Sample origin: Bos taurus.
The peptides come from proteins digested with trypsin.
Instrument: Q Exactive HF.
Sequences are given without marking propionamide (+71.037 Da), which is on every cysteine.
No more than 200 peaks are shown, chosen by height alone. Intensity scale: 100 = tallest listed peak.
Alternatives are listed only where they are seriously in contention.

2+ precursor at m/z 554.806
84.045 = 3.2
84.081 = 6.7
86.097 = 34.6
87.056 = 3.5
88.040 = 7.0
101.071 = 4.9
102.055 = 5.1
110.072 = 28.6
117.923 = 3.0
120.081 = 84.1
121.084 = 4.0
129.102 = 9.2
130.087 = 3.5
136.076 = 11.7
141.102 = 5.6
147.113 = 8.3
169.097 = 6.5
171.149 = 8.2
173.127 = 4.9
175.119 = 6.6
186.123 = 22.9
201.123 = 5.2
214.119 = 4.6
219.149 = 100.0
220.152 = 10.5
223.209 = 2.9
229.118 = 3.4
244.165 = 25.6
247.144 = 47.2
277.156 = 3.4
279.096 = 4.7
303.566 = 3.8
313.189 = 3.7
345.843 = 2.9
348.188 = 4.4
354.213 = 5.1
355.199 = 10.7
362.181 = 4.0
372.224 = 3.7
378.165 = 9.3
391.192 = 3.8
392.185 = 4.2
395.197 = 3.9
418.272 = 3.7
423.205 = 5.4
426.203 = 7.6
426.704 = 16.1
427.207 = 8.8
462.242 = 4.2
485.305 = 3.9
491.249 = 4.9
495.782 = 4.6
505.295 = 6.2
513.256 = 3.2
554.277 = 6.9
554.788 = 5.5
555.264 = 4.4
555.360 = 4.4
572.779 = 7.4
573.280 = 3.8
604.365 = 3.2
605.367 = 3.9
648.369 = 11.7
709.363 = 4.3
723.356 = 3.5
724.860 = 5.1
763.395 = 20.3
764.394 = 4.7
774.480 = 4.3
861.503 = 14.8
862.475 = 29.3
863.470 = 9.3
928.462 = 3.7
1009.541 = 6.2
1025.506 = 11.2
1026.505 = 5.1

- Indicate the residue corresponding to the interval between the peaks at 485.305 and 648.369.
  Peak-to-peak difference 163.064; matches tyrosine (Y), residue mass 163.063.

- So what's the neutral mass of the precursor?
  The calculation (m/z − 1.00728) × 2 returns 1107.597 Da.

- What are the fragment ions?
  [(147.113, "y1"), (244.165, "y2"), (372.224, "y3"), (485.305, "y4"), (648.369, "y5"), (763.395, "y6"), (862.475, "y7"), (1009.541, "y8"), (247.144, "b2"), (129.102, "y1-H2O"), (130.087, "y1-NH3"), (354.213, "y3-H2O"), (355.199, "y3-NH3"), (219.149, "a2"), (277.156, "int(YI)"), (279.096, "int(DY)"), (378.165, "int(VDY)"), (491.249, "int(VDYI)"), (84.045, "imm Q-NH3"), (84.081, "imm K-NH3"), (86.097, "imm L/I"), (88.040, "imm D"), (101.071, "imm Q"), (120.081, "imm F"), (136.076, "imm Y"), (121.084, "imm F 13C"), (220.152, "a2 13C"), (764.394, "y6 13C")]

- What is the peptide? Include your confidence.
  1. VFVDYIQPK (very high)

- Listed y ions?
  y1, y2, y3, y4, y5, y6, y7 and y8.

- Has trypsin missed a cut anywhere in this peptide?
  It has none.